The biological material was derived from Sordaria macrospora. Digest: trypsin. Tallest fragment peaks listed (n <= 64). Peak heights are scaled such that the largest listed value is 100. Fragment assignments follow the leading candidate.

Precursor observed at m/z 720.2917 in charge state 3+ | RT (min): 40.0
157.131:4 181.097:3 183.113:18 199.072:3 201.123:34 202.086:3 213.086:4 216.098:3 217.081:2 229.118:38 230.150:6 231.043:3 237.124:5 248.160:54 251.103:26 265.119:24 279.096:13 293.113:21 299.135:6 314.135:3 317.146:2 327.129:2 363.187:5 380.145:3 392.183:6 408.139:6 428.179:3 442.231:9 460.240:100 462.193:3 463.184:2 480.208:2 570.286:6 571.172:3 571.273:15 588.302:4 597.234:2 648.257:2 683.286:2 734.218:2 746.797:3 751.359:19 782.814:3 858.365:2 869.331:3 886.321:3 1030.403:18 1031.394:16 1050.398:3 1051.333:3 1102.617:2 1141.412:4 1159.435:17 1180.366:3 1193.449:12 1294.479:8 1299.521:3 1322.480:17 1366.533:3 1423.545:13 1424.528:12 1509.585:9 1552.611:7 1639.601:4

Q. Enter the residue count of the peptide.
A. 16 amino acid residues.

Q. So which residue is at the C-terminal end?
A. Lysine [K].

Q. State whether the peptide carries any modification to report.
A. Yes, the peptide bears glutathionylation on C10.

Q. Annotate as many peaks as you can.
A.
m/z 460.240: y4
m/z 248.160: y2
m/z 229.118: b2
m/z 201.123: a2
m/z 251.103: int. DY-CO
m/z 265.119: int. TY
m/z 293.113: int. YE
m/z 751.359: y6
m/z 1159.435: y7
m/z 571.273: y5-NH3
m/z 1423.545: y9
m/z 279.096: int. DY
m/z 442.231: y4-H2O
m/z 392.183: b3
m/z 230.150: y2-H2O
m/z 408.139: int. DYE
m/z 570.286: y5-H2O
m/z 363.187: y3
m/z 237.124: int. TY-CO
m/z 1141.412: y7-H2O
m/z 213.086: int. PD
m/z 588.302: y5
m/z 216.098: int. SGA
m/z 314.135: int. PDT
m/z 199.072: int. ES-H2O
m/z 380.145: int. YES
m/z 317.146: int. SGAT
m/z 217.081: int. ES

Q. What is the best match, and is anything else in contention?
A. IDYESGATYC(+305.07)YQPDTK (90%)

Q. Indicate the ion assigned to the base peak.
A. Ion y4 is the peak at m/z 460.240: the last 4 residues (PDTK), charge 1+.

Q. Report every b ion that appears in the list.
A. b2 and b3.

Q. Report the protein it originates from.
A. chitinase (SMACR_06074, A0A8S8ZG41), residues 434 to 449.

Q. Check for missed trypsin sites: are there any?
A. No missed sites.